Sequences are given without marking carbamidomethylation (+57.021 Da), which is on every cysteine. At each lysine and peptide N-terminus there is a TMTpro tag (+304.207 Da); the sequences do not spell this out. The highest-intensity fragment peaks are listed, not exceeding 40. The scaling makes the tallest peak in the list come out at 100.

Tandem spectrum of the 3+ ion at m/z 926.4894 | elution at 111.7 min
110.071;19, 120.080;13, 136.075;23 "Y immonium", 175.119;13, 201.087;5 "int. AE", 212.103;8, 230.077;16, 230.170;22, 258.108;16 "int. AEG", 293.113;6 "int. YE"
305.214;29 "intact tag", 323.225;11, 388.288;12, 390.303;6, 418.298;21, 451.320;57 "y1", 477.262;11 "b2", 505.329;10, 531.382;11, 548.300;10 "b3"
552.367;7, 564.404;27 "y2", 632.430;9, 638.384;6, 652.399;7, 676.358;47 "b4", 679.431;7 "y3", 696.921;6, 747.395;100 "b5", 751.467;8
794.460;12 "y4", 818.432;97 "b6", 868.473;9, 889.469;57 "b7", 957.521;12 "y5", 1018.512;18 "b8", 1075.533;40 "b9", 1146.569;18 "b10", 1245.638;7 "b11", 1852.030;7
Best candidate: GDAQAAAEGAVLGLYEYDDLK 99%
Error: +1.7 ppm
From protein: Cytosol aminopeptidase (Lap3, Q9CPY7)
Order not fixed by the main ion series: G1-D2, L12-E16

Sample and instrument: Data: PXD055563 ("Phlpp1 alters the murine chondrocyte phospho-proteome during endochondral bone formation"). The sample originates from Mus musculus. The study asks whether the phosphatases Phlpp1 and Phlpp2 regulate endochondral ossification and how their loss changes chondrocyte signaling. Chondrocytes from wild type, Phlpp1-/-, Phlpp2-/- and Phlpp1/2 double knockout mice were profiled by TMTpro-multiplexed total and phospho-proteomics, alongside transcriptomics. Conditions of this sample: material: chondrocytes; extract: total protein (unenriched); fraction: 07. The peptides come from proteins digested with trypsin. Acquisition instrument: Orbitrap Fusion Lumos.